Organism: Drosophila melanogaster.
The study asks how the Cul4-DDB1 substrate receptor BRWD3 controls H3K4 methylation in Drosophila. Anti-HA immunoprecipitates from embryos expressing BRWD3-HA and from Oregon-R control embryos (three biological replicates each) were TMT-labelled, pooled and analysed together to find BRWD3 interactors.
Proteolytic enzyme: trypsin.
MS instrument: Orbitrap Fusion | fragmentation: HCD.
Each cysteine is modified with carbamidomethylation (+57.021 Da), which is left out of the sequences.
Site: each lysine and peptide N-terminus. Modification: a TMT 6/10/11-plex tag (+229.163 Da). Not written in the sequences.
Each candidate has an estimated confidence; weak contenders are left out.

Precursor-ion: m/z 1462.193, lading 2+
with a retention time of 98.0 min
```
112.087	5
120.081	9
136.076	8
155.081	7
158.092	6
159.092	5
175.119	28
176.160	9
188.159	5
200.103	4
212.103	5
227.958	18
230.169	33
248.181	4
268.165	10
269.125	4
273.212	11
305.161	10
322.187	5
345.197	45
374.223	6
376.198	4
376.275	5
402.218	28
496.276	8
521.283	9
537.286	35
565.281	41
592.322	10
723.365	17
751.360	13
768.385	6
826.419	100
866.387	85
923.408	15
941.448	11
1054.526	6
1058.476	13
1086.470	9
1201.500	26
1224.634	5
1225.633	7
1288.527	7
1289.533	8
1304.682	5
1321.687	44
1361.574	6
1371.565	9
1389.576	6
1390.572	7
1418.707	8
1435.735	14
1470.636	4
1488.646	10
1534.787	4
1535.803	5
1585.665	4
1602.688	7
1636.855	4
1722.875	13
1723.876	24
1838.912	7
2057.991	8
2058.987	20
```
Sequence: DGYWDGYDSTVNPGIIDSFAGAAFR
Match probability: 99%
Mods: only the fixed ones | Molecular formula: C130[13C]4H188N31[15N]O42 | Calculated mass: 2922.3663 Da | Intensity explained: 90% | Bond coverage: 20 of 24 | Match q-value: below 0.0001 | Neutral mass: 2922.371 Da | Residues the ladder does not order: G14-I15, S18-F19, G21-A23
Fragment ions:
826.419: y8
866.387: b5
345.197: b1
1321.687: y13
565.281: b3
537.286: a3
230.169: cleaved tag
402.218: b2
175.119: y1
1201.500: b8
1723.876: y17 13C
723.365: a4
923.408: b6
1435.735: y14
1722.875: y17
1058.476: a7
751.360: b4
941.448: y9
592.322: y6
305.161: y2-NH3
268.165: PGI internal
1488.646: b11
1086.470: b7
1371.565: b10-H2O
521.283: y5
120.081: imm F
2057.991: y20
136.076: imm Y
1289.533: b9 13C
496.276: PGIID internal
1418.707: y14-NH3
155.081: PG internal
1288.527: b9
1390.572: b10 13C
1225.633: y12 13C
1602.688: b12
1054.526: y10
1389.576: b10
374.223: a2
1361.574: a10
158.092: y1-NH3
159.092: imm W
1224.634: y12
1535.803: y15 13C
322.187: y2
212.103: NP internal
112.087: imm R-NH3
269.125: NPG internal
1470.636: b11-H2O
1585.665: b12-NH3
376.198: y3-NH3
200.103: AGA internal
1534.787: y15